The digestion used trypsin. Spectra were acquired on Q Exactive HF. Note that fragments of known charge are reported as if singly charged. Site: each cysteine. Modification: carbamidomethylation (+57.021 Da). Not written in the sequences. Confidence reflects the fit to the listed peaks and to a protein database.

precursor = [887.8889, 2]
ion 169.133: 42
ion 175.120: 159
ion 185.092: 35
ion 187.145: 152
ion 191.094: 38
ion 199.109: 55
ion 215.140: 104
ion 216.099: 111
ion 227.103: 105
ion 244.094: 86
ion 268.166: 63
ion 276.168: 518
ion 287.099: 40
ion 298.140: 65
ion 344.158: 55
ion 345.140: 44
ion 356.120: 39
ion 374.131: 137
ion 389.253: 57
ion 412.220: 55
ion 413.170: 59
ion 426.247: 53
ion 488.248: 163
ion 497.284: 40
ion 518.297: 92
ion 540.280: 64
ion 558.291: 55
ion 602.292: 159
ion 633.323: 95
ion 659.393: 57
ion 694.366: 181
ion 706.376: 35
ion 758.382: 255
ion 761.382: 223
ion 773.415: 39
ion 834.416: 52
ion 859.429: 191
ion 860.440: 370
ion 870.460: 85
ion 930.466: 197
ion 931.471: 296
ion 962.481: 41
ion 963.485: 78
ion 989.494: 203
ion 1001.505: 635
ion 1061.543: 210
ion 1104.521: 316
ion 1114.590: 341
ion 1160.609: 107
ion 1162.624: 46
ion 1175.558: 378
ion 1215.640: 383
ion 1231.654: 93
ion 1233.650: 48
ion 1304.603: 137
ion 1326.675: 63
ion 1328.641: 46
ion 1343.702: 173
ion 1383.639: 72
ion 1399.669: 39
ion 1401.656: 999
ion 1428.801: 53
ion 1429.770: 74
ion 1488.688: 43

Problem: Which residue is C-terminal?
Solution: Arginine, symbol R.

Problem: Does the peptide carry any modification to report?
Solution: No modification to report.

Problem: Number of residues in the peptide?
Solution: Number of residues: 17.

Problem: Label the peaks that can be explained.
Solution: 175.12 -> y1 | 185.09 -> internal SP | 187.15 -> internal LT-CO | 199.11 -> internal PE-CO | 215.14 -> internal LT | 216.10 -> internal QD-CO | 227.10 -> internal PE | 244.09 -> internal QD | 276.17 -> y2 | 287.10 -> b4 | 298.14 -> internal PEA | 356.12 -> b5-H2O | 374.13 -> b5 | 389.25 -> y3 | 413.17 -> internal PEAD | 518.30 -> y4 | 633.32 -> y5 | 761.38 -> y6 | 989.49 -> y8 | 1104.52 -> y9 | 1175.56 -> y10 | 1304.60 -> y11 | 1383.64 -> y12-H2O | 1401.66 -> y12 | 1488.69 -> y13

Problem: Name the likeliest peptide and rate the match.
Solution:
- GGGDSPEADEVQDELTR [0.99]

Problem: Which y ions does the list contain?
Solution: y1, y2, y3, y4, y5, y6, y8, y9, y10, y11, y12 and y13.

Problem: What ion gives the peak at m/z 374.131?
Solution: Assignment for m/z 374.131: b5, i.e. the first 5 residues (GGGDS), charge 1+.